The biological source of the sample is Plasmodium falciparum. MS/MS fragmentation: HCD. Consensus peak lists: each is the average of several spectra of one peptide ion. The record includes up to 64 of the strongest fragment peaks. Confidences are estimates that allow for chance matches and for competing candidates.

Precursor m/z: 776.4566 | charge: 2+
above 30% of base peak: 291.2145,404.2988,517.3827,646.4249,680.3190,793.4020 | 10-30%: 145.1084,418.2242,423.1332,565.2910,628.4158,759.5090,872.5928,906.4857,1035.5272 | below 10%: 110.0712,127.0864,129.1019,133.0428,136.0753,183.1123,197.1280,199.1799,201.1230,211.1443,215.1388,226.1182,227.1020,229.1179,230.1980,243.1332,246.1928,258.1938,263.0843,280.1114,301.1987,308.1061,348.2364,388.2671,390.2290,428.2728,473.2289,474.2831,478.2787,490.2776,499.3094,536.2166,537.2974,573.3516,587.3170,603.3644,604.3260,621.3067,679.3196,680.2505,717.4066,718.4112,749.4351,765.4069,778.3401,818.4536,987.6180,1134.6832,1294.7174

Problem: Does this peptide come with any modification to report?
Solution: Yes, specifically an iTRAQ 4-plex tag on the N-terminus, carbamidomethylation on C2 and an iTRAQ 4-plex tag on K10.

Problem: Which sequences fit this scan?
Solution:
  (itraq4)-IC(cam)FDLIELLK(itraq4), confident, 99%

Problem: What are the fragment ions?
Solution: 133.0428 immonium C(cam) | 145.1084 cleaved tag | 201.1230 int DL-CO | 215.1388 int IE-CO | 229.1179 int DL | 230.1980 a(1) | 243.1332 int IE | 258.1938 b(1) | 280.1114 int C(cam)F-CO | 291.2145 y(1) | 308.1061 int C(cam)F | 390.2290 a(2) | 404.2988 y(2) | 418.2242 b(2) | 423.1332 int C(cam)FD | 517.3827 y(3) | 536.2166 int C(cam)FDL | 537.2974 a(3) | 565.2910 b(3) | 628.4158 y(4)-H2O | 646.4249 y(4) | 680.3190 b(4) | 759.5090 y(5) | 765.4069 a(5) | 793.4020 b(5) | 872.5928 y(6) | 906.4857 b(6) | 987.6180 y(7) | 1035.5272 b(7) | 1134.6832 y(8) | 1294.7174 y(9)

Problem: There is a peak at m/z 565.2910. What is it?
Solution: The peak at m/z 565.2910 belongs to b(3), i.e. the first 3 residues (ICF), charge 1+.